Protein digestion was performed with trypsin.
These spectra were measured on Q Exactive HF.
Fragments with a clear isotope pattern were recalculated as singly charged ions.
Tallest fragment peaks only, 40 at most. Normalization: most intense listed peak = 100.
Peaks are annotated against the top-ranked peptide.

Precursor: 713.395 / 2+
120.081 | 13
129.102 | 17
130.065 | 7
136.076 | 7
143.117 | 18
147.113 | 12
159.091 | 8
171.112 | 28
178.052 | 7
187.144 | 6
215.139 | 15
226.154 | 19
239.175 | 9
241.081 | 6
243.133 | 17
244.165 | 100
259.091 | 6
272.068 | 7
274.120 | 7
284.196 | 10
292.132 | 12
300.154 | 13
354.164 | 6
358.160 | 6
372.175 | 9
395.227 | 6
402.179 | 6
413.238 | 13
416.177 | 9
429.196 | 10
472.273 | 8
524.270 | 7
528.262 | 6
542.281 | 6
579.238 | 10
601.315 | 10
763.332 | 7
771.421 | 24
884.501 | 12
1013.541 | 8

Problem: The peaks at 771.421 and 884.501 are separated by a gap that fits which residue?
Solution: The gap is 113.080, which matches leucine or isoleucine (L/I), residue mass 113.084.

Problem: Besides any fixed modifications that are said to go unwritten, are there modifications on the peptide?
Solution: No modifications to list.

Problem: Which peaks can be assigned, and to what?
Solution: 147.113 y1, 244.165 y2, 472.273 y4, 601.315 y5, 771.421 y7, 884.501 y8, 1013.541 y9, 171.112 b2, 284.196 b3, 413.238 b4, 542.281 b5, 129.102 y1-H2O, 226.154 y2-H2O, 395.227 b4-H2O, 524.270 b5-H2O, 143.117 a2, 215.139 int. LE-CO, 241.081 int. EE-H2O, 243.133 int. LE, 259.091 int. EE, 300.154 int. GLE, 354.164 int. LEE-H2O, 358.160 int. ELD, 372.175 int. LEE, 429.196 int. GLEE

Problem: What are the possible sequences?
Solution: LGLEELGIELDPK 99%

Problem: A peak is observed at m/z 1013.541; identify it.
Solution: At m/z 1013.541: y9, corresponding to the last 9 residues (ELGIELDPK), charge 1+.